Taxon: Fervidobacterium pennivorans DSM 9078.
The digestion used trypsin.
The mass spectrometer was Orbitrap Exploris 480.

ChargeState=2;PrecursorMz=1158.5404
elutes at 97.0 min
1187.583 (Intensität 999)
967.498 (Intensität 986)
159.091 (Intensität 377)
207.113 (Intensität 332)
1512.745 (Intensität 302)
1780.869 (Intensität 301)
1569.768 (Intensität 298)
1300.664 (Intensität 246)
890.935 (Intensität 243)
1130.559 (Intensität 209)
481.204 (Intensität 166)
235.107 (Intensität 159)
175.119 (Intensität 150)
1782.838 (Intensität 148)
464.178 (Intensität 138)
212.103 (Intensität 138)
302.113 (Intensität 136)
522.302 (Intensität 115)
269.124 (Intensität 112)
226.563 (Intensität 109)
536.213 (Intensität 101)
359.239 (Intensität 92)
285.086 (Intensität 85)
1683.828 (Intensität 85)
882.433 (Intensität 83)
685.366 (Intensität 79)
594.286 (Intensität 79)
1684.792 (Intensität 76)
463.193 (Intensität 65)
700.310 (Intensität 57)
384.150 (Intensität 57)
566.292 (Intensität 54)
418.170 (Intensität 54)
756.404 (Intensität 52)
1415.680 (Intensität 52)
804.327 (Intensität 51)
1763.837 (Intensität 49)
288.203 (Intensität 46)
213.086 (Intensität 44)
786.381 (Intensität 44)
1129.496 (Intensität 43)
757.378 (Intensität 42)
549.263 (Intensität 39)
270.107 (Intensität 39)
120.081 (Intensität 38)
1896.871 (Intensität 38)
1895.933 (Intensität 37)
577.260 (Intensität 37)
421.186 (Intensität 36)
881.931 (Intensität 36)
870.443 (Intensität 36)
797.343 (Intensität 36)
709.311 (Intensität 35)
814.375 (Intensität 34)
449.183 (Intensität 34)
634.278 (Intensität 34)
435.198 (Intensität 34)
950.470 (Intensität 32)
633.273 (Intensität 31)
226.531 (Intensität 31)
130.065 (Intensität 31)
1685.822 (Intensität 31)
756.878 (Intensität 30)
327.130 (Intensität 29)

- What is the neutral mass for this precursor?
  2315.066 Da, found by subtracting 1.00728 from the m/z and multiplying the difference by 2.

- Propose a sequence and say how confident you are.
  SFWDPNGPDIGYPNAYYALR
Confidence: 99%
Close rivals: none found

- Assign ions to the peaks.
  - y1, 175.119
- y2, 288.203
- y3, 359.239
- y4, 522.302
- y5, 685.366
- y6, 756.404
- y7, 870.443
- y8, 967.498
- y9, 1130.559
- y10, 1187.583
- y11, 1300.664
- y13, 1512.745
- y13(2+), 756.878
- y14, 1569.768
- y16, 1780.869
- y16(2+), 890.935
- b2, 235.107
- b3, 421.186
- b4, 536.213
- b7, 804.327
- b10, 1129.496
- y8-NH3, 950.470
- y16-NH3, 1763.837
- y16-H2O(2+), 881.931
- a2, 207.113
- int PN, 212.103
- int DP, 213.086
- int PNG, 269.124
- int GPD, 270.107
- int WD, 302.113
- int DPN, 327.130
- int DPNG, 384.150
- int FWD, 449.183
- int PNGPD, 481.204
- int PNGPDI, 594.286
- imm. F, 120.081
- imm. W, 159.091
- y13(2+) 13C, 757.378

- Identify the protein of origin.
  Alpha-galactosidase (Ferpe_0846, H9UBR9), residues 394 to 413.

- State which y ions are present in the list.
  y1, y2, y3, y4, y5, y6, y7, y8, y9, y10, y11, y13, y14 and y16.

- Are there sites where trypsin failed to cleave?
  None were missed.

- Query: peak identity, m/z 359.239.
  What appears at m/z 359.239 is y3, namely the last 3 residues (ALR), charge 1+.